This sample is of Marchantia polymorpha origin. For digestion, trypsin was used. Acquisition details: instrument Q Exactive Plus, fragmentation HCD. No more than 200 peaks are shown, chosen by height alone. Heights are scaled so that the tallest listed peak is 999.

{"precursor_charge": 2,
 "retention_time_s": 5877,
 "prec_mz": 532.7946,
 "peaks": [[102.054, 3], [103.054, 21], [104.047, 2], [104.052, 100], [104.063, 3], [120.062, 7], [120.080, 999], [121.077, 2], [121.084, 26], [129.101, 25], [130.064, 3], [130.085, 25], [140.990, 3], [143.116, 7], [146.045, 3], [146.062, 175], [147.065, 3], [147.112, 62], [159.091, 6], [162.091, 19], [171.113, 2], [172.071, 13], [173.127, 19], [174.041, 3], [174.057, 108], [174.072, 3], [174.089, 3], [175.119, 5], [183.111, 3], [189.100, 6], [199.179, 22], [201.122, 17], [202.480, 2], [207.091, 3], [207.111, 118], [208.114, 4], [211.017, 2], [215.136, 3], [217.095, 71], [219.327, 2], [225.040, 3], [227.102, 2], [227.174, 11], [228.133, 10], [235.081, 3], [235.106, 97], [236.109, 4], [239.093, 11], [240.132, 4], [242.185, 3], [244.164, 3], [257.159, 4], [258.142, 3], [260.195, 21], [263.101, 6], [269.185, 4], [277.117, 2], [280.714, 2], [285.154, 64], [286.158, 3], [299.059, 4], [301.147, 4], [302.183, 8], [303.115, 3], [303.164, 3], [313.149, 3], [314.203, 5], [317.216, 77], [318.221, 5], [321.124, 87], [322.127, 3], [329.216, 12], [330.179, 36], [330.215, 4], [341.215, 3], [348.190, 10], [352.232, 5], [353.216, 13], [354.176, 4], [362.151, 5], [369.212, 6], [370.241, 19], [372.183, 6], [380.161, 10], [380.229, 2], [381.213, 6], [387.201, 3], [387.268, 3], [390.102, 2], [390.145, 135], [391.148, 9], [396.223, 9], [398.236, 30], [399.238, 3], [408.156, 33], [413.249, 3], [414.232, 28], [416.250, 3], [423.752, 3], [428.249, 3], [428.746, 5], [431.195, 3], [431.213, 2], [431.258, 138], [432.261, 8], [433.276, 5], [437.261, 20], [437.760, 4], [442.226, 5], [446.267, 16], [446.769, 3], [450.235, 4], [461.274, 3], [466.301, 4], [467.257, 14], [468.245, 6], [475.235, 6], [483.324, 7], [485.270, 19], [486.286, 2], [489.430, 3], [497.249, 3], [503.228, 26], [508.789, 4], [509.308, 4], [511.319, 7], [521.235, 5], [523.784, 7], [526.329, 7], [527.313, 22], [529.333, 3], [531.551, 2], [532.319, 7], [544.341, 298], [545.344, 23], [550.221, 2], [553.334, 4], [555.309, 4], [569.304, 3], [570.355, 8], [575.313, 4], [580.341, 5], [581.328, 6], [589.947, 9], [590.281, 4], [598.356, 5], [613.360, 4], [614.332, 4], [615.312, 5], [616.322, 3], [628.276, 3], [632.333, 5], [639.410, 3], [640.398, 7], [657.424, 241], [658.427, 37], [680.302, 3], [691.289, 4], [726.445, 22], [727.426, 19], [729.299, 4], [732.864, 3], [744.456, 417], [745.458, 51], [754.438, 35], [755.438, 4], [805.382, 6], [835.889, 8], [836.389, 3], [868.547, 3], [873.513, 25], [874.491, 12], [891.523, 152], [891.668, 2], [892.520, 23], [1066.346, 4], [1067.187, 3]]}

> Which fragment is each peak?
y1	147.112
y2	260.195
y3	317.216
y4	431.258
y5	544.341
y6	657.424
y6^2	329.216
y7	744.456
y8	891.523
y8^2	446.267
b1	174.057
b2	321.124
b3	408.156
b4	521.235
b7	805.382
y1-H2O	129.101
y1-NH3	130.085
y2-H2O	242.185
y4-H2O	413.249
y4-NH3	414.232
y5-NH3	527.313
y6-NH3	640.398
y7-H2O	726.445
y7-NH3	727.426
y8-H2O	873.513
y8-NH3	874.491
y8-H2O^2	437.261
b2-H2O	303.115
b3-H2O	390.145
b4-H2O	503.228
a1	146.062
a3	380.161
precursor-H2O^2	523.784
int. GL-CO	143.116
int. GL	171.113
int. NG	172.071
int. SI-CO	173.127
int. SI-H2O	183.111
int. II-CO	199.179
int. SI	201.122
int. FS-CO	207.111
int. FS-H2O	217.095
int. II	227.174
int. IN	228.133
int. FS	235.106
int. ING	285.154
int. SII	314.203
int. FSI-H2O	330.179
int. IIN	341.215
int. FSI	348.190
int. IING	398.236
int. SIIN	428.249
int. FSII	461.274
imm(M)	104.052
imm(F)	120.080
imm(F) iso1	121.084
a1 iso1	147.065
int. FS-CO iso1	208.114
int. FS iso1	236.109
int. ING iso1	286.158
y3 iso1	318.221
b2 iso1	322.127
b3-H2O iso1	391.148
int. IING iso1	399.238
y4 iso1	432.261
y8-H2O^2 iso1	437.760
y8^2 iso1	446.769
y5 iso1	545.344
y6 iso1	658.427
y7 iso1	745.458
y8 iso1	892.520

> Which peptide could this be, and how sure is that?
[Acetyl]-MFSIINGLK [99%]